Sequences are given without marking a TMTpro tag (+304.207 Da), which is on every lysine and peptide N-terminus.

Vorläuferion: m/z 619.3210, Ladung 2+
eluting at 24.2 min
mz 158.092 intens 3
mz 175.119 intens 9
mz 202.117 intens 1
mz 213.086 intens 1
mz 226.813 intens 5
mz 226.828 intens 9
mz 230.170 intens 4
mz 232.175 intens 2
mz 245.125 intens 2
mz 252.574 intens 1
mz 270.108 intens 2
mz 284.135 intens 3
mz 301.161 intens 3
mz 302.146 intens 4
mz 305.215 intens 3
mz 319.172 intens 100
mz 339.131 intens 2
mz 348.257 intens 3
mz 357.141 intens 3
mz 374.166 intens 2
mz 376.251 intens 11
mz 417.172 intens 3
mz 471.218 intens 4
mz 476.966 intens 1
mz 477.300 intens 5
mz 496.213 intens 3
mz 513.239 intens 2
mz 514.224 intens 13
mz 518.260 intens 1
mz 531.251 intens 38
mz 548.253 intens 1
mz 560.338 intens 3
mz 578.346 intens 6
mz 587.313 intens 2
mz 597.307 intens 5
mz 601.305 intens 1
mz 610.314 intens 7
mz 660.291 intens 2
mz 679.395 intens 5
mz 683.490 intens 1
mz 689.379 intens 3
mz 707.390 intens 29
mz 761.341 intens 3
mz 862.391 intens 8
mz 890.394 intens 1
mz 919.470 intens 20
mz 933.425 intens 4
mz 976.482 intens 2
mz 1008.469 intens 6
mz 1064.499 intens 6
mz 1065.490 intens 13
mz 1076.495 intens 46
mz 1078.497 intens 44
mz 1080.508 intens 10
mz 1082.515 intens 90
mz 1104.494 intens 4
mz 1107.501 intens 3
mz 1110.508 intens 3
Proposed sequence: ATTEPDGSR, probability 99%
Modified residues: only the fixed ones
Elemental formula: C44[13C]7H85N13[15N]2O20
Error: +0.3 ppm
Intensity explained: 51%
Backbone bonds with an ion: 7 of 8
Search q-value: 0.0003
Precursor neutral mass: 1236.627 Da
Fragment ions:
- 175.119: y1
- 319.172: y3
- 531.251: y5
- 660.291: y6
- 761.341: y7
- 862.391: y8
- 376.251: b1
- 477.300: b2
- 578.346: b3
- 707.390: b4
- 919.470: b6
- 976.482: b7
- 158.092: y1-NH3
- 245.125: y2-NH3
- 301.161: y3-H2O
- 302.146: y3-NH3
- 417.172: y4-NH3
- 513.239: y5-H2O
- 514.224: y5-NH3
- 560.338: b3-H2O
- 689.379: b4-H2O
- 348.257: a1
- 679.395: a4
- 610.314: prec-H2O(2+)
- 213.086: PD internal
- 270.108: PDG internal
- 357.141: PDGS internal
- 305.215: whole tag

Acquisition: Digestion: trypsin. The mass spectrometer was Orbitrap Fusion Lumos.